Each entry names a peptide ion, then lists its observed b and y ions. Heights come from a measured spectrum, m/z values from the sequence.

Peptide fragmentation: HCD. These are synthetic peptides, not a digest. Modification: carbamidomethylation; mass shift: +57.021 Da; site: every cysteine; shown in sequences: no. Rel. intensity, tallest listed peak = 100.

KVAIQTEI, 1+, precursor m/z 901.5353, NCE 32
132.10: 4 "y1"; 228.17: 17 "b2"; 261.14: 4 "y2"; 299.21: 51 "b3";
362.19: 18 "y3"; 412.29: 100 "b4"; 490.25: 23 "y4"; 540.35: 72 "b5";
603.33: 11 "y5"; 641.40: 47 "b6"; 770.44: 74 "b7"

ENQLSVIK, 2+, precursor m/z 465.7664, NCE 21
147.11: 35 "y1"; 244.09: 6 "b2"; 260.20: 26 "y2"; 344.22: 10 "y6^2";
359.27: 18 "y3"; 372.15: 4 "b3"; 401.25: 5 "y7^2"; 446.30: 100 "y4";
485.24: 2 "b4"; 559.38: 43 "y5"; 687.44: 25 "y6"; 784.42: 1 "b7";
801.48: 3 "y7"

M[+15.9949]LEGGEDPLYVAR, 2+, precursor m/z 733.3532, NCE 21
175.12: 10 "y1"; 246.16: 42 "y2"; 261.13: 100 "b2"; 345.22: 35 "y3";
390.17: 77 "b3"; 447.19: 13 "b4"; 504.21: 9 "b5"; 508.29: 17 "y4";
603.29: 10 "y11^2"; 621.37: 2 "y5"; 633.25: 18 "b6"; 659.84: 3 "y12^2";
718.42: 58 "y6"; 748.28: 28 "b7"; 833.45: 28 "y7"; 958.42: 6 "b9";
962.49: 10 "y8"; 1019.52: 18 "y9"; 1076.54: 71 "y10"; 1121.48: 10 "b10";
1205.58: 53 "y11"; 1220.55: 11 "b11"; 1291.59: 3 "b12"; 1318.66: 3 "y12"

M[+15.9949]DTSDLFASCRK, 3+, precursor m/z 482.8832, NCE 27
147.11: 5 "y1"; 263.07: 31 "b2"; 275.64: 15 "y4^2"; 303.21: 2 "y2";
311.16: 37 "y5^2"; 364.12: 5 "b3"; 384.69: 55 "y6^2"; 441.24: 51 "y7^2";
463.24: 12 "y3"; 498.75: 41 "y8^2"; 542.27: 79 "y9^2"; 550.28: 70 "y4";
566.18: 16 "b5"; 592.79: 100 "y10^2"; 621.31: 94 "y5"; 650.30: 69 "y11^2";
679.26: 15 "b6"; 768.38: 31 "y6"; 826.33: 2 "b7"; 881.47: 3 "y7";
996.49: 3 "y8"; 1083.53: 1 "y9"

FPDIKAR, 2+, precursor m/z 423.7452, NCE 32
175.12: 15 "y1"; 244.17: 6 "y4^2"; 245.13: 4 "b2"; 246.16: 8 "y2";
301.68: 7 "y5^2"; 350.21: 100 "y6^2"; 360.16: 6 "b3"; 374.25: 26 "y3";
487.34: 56 "y4"; 602.36: 88 "y5"; 699.41: 39 "y6"

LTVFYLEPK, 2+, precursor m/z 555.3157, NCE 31
147.11: 10 "y1"; 215.14: 43 "b2"; 244.17: 68 "y2"; 314.21: 2 "b3";
373.21: 12 "y3"; 486.29: 17 "y4"; 624.34: 7 "b5"; 649.36: 52 "y5";
796.42: 100 "y6"; 895.49: 90 "y7"; 996.54: 37 "y8"

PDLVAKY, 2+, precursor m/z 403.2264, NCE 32
182.08: 28 "y1"; 213.09: 100 "b2"; 310.18: 47 "y2"; 326.17: 71 "b3";
381.21: 30 "y3"; 425.24: 16 "b4"; 480.28: 11 "y4"; 496.28: 5 "b5";
593.37: 10 "y5"; 708.39: 16 "y6"